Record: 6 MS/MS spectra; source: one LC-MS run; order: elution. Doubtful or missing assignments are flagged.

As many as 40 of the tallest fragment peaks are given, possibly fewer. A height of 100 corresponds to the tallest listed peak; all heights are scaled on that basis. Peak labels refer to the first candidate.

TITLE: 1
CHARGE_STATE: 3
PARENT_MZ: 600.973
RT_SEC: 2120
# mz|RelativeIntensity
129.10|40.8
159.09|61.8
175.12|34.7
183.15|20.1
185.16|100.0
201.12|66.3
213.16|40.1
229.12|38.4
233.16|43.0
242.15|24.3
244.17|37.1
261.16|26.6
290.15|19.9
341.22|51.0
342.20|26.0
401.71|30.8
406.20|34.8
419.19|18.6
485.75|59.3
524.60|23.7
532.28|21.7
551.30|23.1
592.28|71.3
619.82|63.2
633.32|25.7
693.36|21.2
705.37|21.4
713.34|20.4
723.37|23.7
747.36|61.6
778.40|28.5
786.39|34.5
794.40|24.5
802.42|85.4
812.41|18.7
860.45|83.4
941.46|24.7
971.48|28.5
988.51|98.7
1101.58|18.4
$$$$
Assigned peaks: 159.09 [imm W], 175.12 [y1], 201.12 [a2], 229.12 [b2], 401.71 [y7(2+)], 406.20 [y4], 524.60 [y13(3+)], 551.30 [y10(2+)], 592.28 [y5], 619.82 [y11(2+)], 693.36 [y12(2+)], 705.37 [y6], 786.39 [y13(2+)], 802.42 [y7], 1101.58 [y10]
Candidate: VEWFHNGKPLWSGSR isolated at M+1 (0.99)

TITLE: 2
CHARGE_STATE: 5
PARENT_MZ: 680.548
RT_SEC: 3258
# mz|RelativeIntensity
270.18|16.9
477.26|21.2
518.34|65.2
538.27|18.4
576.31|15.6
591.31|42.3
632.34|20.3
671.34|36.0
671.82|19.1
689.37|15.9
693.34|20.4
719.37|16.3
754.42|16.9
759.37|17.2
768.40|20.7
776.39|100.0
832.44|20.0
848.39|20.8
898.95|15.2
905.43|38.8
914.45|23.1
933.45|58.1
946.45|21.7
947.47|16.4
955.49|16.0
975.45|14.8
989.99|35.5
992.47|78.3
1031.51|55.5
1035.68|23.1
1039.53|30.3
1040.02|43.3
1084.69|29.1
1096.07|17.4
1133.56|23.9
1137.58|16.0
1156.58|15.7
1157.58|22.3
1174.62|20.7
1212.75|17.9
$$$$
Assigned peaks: 270.18 [b3], 477.26 [y5], 591.31 [y6], 693.34 [b19(3+)], 719.37 [y7], 759.37 [y8-NH3], 776.39 [y8], 905.43 [y9], 947.47 [y18-NH3(2+)], 975.45 [y10-NH3], 992.47 [y10], 1039.53 [b19(2+)], 1040.02 [b19(2+) M+1], 1096.07 [b20(2+)], 1137.58 [b21-H2O(2+)]
Candidate: VIGLNGNIGEERPHEIFSDLTISEGQNSGSVK isolated at M+2 (0.85)

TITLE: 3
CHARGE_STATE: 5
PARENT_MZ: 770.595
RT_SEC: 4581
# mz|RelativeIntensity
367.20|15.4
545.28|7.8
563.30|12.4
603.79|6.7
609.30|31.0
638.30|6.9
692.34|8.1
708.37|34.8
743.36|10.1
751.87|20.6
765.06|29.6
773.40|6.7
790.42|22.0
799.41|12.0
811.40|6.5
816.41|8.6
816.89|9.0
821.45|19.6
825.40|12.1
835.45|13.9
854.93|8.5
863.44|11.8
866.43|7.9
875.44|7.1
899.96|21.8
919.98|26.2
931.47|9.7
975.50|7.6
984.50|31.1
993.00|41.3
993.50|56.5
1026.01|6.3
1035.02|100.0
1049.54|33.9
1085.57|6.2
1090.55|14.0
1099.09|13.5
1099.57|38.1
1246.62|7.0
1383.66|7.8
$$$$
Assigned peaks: 367.20 [y3], 563.30 [int PQHTV], 609.30 [y5], 708.37 [y6], 743.36 [b14-NH3(2+)], 751.87 [b14(2+)], 773.40 [b7-NH3], 790.42 [b7], 816.89 [b15-NH3(2+)], 821.45 [y7], 825.40 [b15(2+)], 835.45 [y14(2+)], 866.43 [b16-NH3(2+)], 899.96 [y15(2+)], 931.47 [b17(2+)], 993.00 [y16(2+)], 993.50 [y16(2+) M+1], 1049.54 [y17(2+)], 1085.57 [y9], 1099.09 [y18(2+)]
Candidate: LNPQHTVPTIDDNGFVLWESRPIMTYLVNQYGK isolated at M+3 (0.90)

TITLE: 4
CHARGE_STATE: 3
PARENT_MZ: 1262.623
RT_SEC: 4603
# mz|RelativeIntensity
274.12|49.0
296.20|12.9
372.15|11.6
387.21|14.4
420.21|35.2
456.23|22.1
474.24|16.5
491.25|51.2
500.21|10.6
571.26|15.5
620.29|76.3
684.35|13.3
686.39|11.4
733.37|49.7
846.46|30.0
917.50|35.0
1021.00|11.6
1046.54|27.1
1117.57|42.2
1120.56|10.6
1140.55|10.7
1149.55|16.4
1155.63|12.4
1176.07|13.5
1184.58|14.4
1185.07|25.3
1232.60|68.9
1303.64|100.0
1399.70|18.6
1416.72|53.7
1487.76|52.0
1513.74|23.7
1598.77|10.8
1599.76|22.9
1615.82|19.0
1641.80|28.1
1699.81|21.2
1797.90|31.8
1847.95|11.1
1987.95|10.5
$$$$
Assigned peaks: 274.12 [b2], 372.15 [int ENQ], 387.21 [b3], 420.21 [y4], 456.23 [b4-H2O], 474.24 [b4], 491.25 [y5], 620.29 [y6], 686.39 [b6], 733.37 [y7], 846.46 [y8], 917.50 [y9], 1046.54 [y10], 1117.57 [y11], 1140.55 [b20-H2O(2+)], 1149.55 [b20(2+)], 1155.63 [b10], 1185.07 [b21(2+)], 1232.60 [y12], 1303.64 [y13], 1399.70 [b12], 1416.72 [y14], 1487.76 [y15], 1513.74 [b13], 1599.76 [y30(2+)], 1615.82 [y16], 1641.80 [b14], 1699.81 [y32(2+)], 1797.90 [b16], 1987.95 [y19]
Candidate: LC(cam)ISLVQANRDENQGVN(deam)EQQALADAEALIEAGESK isolated at M+1 (0.50); LC(cam)ISLVQANRDENQGVNEQ(deam)QALADAEALIEAGESK isolated at M+1 (0.30); LC(cam)ISLVQANRDENQGVNEQQALADAEALIEAGESK isolated at M+2 (0.05)

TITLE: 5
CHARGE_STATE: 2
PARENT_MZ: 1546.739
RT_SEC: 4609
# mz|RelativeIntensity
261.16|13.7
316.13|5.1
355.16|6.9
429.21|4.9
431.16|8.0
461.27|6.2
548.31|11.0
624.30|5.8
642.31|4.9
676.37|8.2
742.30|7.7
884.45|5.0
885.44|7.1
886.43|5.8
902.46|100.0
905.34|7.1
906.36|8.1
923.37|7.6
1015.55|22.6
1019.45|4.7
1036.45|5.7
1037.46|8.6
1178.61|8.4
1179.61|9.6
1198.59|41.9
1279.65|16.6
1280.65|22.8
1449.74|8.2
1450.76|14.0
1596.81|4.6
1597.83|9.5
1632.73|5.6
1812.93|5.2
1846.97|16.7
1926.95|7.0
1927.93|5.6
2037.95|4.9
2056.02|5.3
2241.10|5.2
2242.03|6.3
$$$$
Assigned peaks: 261.16 [y2], 316.13 [int WE], 355.16 [int PEQ], 429.21 [b3], 431.16 [int WED], 461.27 [y4], 548.31 [y5], 642.31 [int PEQSTV], 676.37 [y6], 742.30 [b6-H2O], 884.45 [y8-H2O], 885.44 [y8-NH3], 902.46 [y8], 923.37 [b7], 1015.55 [y9], 1036.45 [b8], 1037.46 [b8 M+1], 1178.61 [y10], 1179.61 [y10 M+1], 1279.65 [y11], 1280.65 [y11 M+1], 1449.74 [y13], 1596.81 [y14], 1812.93 [y16], 1926.95 [y17], 2037.95 [y18-NH3]
Candidate: ELWEDSYIQNSQ(deam)FGITYLPEQSTVNK isolated at M+2 (0.45); ELWEDSYIQN(deam)SQFGITYLPEQSTVNK isolated at M+2 (0.40)

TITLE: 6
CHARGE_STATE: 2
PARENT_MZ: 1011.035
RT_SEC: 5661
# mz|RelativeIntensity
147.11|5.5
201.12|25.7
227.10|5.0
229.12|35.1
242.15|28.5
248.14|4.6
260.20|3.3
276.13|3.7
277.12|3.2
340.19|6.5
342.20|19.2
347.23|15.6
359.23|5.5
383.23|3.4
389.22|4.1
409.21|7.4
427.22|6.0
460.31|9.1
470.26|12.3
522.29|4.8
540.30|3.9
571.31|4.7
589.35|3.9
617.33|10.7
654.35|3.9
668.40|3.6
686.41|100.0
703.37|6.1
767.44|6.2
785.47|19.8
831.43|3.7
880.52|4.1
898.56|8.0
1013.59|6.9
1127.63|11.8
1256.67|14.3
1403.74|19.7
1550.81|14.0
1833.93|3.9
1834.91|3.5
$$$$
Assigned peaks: 147.11 [y1], 201.12 [a2], 227.10 [int PE], 229.12 [b2], 242.15 [int LQ], 248.14 [int QF-CO], 260.20 [y2], 276.13 [int QF], 277.12 [int FE], 340.19 [int PEL], 342.20 [b3], 347.23 [y3], 389.22 [int LQF], 460.31 [y4], 470.26 [b4], 540.30 [int PELSI], 589.35 [y5], 617.33 [b5], 668.40 [y6-H2O], 686.41 [y6], 785.47 [y7], 898.56 [y8], 1013.59 [y9], 1127.63 [y10], 1256.67 [y11], 1403.74 [y12], 1550.81 [y13]
Candidate: DILQFFENDIVPELSIK isolated at M+1 (0.99)

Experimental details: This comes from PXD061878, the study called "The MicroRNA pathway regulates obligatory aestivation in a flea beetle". The sample is from Psylliodes chrysocephalus. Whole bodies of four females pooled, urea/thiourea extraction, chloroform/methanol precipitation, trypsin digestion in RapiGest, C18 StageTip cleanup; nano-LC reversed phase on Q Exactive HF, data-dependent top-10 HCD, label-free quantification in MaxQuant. Conditions of this sample: material: whole body, adult females (pool of 4). The sample was digested using trypsin. Fragmentation = HCD.